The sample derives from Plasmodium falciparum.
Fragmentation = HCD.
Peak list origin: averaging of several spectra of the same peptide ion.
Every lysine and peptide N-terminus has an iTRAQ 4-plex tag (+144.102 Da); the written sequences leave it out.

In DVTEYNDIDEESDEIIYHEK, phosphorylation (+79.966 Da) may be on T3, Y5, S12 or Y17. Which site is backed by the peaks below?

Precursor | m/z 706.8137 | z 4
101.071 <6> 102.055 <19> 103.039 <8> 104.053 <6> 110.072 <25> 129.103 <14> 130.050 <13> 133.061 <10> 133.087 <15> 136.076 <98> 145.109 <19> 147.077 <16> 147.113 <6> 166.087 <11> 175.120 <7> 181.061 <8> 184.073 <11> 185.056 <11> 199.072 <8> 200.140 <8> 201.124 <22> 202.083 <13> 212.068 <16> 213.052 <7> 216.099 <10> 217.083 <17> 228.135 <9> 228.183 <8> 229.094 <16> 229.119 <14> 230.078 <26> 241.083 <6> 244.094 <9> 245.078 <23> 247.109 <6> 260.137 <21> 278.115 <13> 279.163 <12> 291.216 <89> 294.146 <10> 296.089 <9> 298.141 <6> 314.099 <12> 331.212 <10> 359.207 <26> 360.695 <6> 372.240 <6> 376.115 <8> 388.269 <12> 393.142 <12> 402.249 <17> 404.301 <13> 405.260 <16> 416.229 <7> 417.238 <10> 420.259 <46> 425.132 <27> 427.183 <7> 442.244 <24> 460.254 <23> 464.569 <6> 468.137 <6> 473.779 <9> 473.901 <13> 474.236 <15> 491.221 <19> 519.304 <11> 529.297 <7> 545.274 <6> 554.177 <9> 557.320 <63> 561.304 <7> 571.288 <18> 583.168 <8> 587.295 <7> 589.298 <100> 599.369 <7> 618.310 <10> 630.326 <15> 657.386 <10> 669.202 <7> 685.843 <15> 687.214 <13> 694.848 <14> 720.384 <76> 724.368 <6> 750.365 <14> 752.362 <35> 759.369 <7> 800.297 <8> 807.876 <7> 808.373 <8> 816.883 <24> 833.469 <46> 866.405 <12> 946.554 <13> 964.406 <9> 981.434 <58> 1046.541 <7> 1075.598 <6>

The site is S12: DVTEYNDIDEES(+79.97)DEIIYHEK. y4 at 720.384, y5 at 833.469 and y6 at 946.554: consistent with S12, not with Y17. The site that agrees with b5 at 752.362, b6 at 866.405 and b7 at 981.434 is S12 and not Y5. b4 at 589.298, b5 at 752.362 and b7 at 981.434: consistent with S12, not with T3.

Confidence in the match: 0.99
Fragment assignments: Imm-E at 102.055, Imm-H at 110.072, Imm-Y at 136.076, tag ion at 145.109, internal-VT at 201.124, internal-ND-CO at 202.083, internal-DE-CO at 217.083, internal-DI at 229.119, internal-ND at 230.078, internal-DE at 245.078, b1 at 260.137, internal-YN at 278.115, y3^2+ at 279.163, y1 at 291.216, a2 at 331.212, b2 at 359.207, y4^2+ at 360.695, internal-YND at 393.142, y2-H2O at 402.249, y5^2+ at 417.238, y2 at 420.259, b3-H2O at 442.244, b3 at 460.254, y6^2+ at 473.779, y7-H2O^2+ at 529.297, y3 at 557.320, a4 at 561.304, b4-H2O at 571.288, b4 at 589.298, y9-H3PO4^2+ at 630.326, y10-H3PO4^2+ at 694.848, y4 at 720.384, a5 at 724.368, b5 at 752.362, y11-H3PO4^2+ at 759.369, y12-H3PO4^2+ at 816.883, y5 at 833.469, b6 at 866.405, y6 at 946.554, b7-NH3 at 964.406, b7 at 981.434, y7 at 1075.598